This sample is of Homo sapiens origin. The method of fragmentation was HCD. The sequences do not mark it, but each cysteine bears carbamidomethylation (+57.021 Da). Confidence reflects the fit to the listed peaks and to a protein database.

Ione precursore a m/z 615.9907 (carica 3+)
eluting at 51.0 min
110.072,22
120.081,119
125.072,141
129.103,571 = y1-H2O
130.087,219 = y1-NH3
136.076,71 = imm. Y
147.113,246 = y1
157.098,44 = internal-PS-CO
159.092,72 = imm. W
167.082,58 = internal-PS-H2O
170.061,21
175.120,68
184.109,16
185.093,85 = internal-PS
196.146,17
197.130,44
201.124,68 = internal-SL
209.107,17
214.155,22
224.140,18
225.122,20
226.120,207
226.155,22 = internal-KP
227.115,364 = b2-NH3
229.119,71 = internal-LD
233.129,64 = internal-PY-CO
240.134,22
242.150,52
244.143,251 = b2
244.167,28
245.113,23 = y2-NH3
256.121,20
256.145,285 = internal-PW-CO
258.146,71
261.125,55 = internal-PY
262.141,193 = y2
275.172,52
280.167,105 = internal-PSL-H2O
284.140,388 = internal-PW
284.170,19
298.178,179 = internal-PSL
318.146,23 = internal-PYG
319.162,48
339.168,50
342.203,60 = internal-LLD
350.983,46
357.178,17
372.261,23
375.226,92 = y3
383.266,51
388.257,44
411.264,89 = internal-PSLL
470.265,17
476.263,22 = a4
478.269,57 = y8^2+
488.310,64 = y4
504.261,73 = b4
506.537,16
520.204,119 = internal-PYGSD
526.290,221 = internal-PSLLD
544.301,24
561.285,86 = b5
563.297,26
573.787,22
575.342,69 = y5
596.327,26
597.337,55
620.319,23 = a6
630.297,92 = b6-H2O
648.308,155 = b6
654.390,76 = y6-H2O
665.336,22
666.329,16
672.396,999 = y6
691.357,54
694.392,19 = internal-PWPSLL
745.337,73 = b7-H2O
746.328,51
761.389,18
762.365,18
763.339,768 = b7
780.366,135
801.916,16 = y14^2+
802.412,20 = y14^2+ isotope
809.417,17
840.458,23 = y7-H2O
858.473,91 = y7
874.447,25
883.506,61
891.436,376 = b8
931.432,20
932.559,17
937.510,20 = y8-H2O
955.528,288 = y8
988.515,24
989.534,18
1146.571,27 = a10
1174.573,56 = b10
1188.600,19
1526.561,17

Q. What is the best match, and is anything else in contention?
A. SRPYGSDKPWPSLLDK, high, 99%